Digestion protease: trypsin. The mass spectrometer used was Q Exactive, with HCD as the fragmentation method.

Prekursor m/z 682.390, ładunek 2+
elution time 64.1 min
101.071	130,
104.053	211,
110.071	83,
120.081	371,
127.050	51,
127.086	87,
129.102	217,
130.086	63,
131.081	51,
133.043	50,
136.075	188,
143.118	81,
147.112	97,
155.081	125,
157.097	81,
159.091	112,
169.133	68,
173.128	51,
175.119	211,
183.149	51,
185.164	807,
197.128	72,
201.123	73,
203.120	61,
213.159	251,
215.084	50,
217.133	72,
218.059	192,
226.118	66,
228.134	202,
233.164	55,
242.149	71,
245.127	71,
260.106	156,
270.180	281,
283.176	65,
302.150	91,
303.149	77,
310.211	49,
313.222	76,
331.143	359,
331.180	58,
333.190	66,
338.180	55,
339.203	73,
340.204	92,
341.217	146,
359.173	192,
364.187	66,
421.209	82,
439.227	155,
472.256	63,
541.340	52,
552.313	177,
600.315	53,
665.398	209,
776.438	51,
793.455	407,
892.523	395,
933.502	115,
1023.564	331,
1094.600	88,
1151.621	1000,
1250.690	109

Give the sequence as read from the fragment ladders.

Precursor: m/z 682.390; charge: 2+; neutral mass: 1362.765 Da.

y ladder as read from the C-terminus, with water plus a proton (19.018) as the base:
y1 175.119: +156.101 = R
y2 338.180: +163.061 = Y
y3 439.227: +101.047 = T
y4 552.313: +113.086 = L/I
y5 665.398: +113.085 = L/I
y6 793.455: +128.057 = Q
y7 892.523: +99.068 = V
y8 1023.564: +131.041 = M
y9 1094.600: +71.036 = A
y10 1151.621: +57.021 = G
y11 1250.690: +99.069 = V
From the last y ion to the intact peptide (MH+): 113.08 = L/I

b ladder, read from the N-terminal end, beginning with a proton (1.007):
b2 213.159: +212.152 = possibly L/I + V (order not shown)
b3 270.180: +57.021 = G
b4 341.217: +71.037 = A
b5 472.256: +131.039 = M

Peptide matched to the spectrum: IVGAMVQIITYR, computed mass 1362.769 Da. The ladders do not distinguish L from I.

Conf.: confident, 99%
Ions assigned: Q immonium 101.071, M immonium 104.053, internal VG-CO 129.102, Y immonium 136.075, internal VG 157.097, y1 175.119, a2 185.164, b2 213.159, internal VQ 228.134, internal QI 242.149, internal GAM 260.106, b3 270.180, a4 313.222, y2 338.180, b4 341.217, internal MVQ 359.173, y3 439.227, b5 472.256, y4 552.313, y5 665.398, y6 793.455, y7 892.523, y8 1023.564, y9 1094.600, y10 1151.621, y11 1250.690